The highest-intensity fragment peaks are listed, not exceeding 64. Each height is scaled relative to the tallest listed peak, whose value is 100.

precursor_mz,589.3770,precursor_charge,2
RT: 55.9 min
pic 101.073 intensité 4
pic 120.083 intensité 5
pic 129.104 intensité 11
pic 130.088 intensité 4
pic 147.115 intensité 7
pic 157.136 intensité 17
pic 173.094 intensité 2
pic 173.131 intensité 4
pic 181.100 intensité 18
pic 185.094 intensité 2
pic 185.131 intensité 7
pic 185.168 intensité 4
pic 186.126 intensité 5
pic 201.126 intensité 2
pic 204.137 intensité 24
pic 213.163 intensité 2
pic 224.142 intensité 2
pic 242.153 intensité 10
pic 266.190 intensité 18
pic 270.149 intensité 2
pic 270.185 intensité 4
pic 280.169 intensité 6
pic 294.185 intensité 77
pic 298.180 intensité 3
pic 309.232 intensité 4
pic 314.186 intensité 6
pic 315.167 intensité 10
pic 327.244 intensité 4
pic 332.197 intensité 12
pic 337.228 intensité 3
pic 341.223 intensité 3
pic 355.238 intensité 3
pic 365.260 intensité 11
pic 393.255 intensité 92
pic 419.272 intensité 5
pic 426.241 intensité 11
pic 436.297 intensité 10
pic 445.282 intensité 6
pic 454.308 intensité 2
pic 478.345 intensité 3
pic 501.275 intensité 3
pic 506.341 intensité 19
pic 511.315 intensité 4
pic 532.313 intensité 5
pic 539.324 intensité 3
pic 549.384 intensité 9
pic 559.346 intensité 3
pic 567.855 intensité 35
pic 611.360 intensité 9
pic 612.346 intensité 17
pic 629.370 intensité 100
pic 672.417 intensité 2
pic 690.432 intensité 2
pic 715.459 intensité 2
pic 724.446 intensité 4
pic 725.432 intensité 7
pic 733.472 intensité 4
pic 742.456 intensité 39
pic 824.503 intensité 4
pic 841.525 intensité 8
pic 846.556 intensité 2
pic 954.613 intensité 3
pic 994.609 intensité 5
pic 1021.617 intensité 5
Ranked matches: unassigned
Neutral mass: 1176.739 Da

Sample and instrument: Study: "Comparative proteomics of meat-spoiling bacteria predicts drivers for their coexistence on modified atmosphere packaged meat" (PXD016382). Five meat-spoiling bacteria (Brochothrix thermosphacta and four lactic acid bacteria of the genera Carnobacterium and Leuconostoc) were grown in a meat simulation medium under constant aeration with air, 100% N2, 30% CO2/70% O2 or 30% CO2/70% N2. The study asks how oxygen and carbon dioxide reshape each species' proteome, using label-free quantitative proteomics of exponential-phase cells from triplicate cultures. Conditions of this sample: material: bacterial cells; medium: meat simulation medium; time: exponential growth phase. The digesting enzyme was trypsin. The peptide ions were fragmented by HCD; the mass spectrometer was Q Exactive HF-X.